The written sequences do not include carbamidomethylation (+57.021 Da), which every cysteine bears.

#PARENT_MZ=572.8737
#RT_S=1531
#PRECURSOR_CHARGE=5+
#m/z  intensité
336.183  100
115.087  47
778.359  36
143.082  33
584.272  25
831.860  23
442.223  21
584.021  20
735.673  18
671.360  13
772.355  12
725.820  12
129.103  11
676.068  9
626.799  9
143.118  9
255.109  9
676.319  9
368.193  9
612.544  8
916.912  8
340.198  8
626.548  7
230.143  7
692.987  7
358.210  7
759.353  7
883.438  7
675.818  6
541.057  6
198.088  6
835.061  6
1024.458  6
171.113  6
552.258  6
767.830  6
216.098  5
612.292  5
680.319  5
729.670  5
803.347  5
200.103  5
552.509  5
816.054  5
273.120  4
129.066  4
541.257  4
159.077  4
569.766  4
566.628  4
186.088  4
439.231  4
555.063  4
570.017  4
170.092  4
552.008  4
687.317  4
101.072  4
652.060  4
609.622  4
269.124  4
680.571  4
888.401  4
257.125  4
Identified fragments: 230.143 is y4++ | 671.360 is y6+ +PD | 336.183 is y6++ | 883.438 is y8+ +PD | 442.223 is y8++ | 609.622 is y17+++ | 692.987 is y19+++ +SY | 735.673 is y21+++ +GA | 759.353 is y22+++ +A | 778.359 is y23+++ +G | 816.054 is y24+++ +L | 835.061 is y25+++ +G | 143.082 is b2+ +AA | 200.103 is b3+ +G | 257.125 is b4+ +G | 115.087 is a2+ | 101.072 is int. AG-CO | 129.066 is int. AG | 143.118 is int. GL-CO | 159.077 is int. GT | 171.113 is int. GL | 186.088 is int. AGG | 198.088 is int. GGT-H2O | 216.098 is int. GGT | 273.120 is int. GGTG
Candidates: {"AAGGTGLGAGASYGSAADRDRDPDPDRAGR": 0.90}
Molecular formula: C114H182N42O45
Precursor error: +2.7 ppm
Bond coverage: 13 of 29

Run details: This one is from Homo sapiens. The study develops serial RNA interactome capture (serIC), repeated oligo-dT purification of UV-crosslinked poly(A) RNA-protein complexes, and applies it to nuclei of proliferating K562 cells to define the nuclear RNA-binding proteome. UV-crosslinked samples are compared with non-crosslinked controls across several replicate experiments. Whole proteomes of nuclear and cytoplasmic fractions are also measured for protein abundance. Conditions of this sample: strain: K562; material: cytoplasmic fraction; extract: total protein; method: nanoLC-MS/MS Q Exactive Plus, data-dependent. Fragment ions were generated by HCD.